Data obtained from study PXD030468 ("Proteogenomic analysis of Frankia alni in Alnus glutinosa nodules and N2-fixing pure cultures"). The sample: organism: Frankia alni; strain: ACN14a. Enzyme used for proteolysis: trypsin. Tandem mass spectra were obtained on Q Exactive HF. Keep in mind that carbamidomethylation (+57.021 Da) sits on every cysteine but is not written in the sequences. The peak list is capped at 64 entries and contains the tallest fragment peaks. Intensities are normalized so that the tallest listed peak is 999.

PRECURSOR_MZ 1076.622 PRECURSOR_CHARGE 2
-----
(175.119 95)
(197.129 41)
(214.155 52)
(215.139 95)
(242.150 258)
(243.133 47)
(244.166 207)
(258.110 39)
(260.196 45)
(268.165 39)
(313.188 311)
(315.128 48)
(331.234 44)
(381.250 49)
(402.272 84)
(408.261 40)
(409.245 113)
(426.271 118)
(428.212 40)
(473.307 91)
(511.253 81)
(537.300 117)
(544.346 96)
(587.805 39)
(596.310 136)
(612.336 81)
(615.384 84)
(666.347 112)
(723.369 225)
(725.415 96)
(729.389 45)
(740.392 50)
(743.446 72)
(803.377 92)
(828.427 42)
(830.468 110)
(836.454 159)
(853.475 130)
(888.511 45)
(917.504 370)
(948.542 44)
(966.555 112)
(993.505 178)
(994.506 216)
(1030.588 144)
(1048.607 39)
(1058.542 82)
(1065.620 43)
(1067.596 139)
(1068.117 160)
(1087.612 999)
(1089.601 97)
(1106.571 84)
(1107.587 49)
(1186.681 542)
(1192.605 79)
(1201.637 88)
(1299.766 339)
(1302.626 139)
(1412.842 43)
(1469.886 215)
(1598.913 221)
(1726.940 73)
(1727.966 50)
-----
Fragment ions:
* 260.196 = y(2)
* 331.234 = y(3)
* 402.272 = y(4)
* 473.307 = y(5)
* 544.346 = y(6)
* 615.384 = y(7)
* 743.446 = y(9)
* 830.468 = y(10)
* 917.504 = y(11)
* 1030.588 = y(12)
* 1087.612 = y(13)
* 1186.681 = y(14)
* 1299.766 = y(15)
* 1412.842 = y(16)
* 1469.886 = y(17)
* 1598.913 = y(18)
* 242.150 = b(2)
* 313.188 = b(3)
* 426.271 = b(4)
* 740.392 = b(7)
* 853.475 = b(8)
* 966.555 = b(9)
* 1065.620 = b(10)
* 408.261 = b(4)-H2O
* 409.245 = b(4)-NH3
* 537.300 = b(5)-NH3
* 666.347 = b(6)-NH3
* 723.369 = b(7)-NH3
* 836.454 = b(8)-NH3
* 948.542 = b(9)-H2O
* 1048.607 = b(10)-NH3
* 214.155 = a(2)
* 1068.117 = p-NH3++
* 258.110 = int QE
* 315.128 = int QEG
* 428.212 = int LQEG
Hits:
1. QLALQEGLLVGISSGAAAAAAIK, probability 50%
2. QLALQEGLLVGISSGAAAAAALK, probability 50%
Mass alone cannot separate the I and L versions.
Neutral mass: 2151.229 Da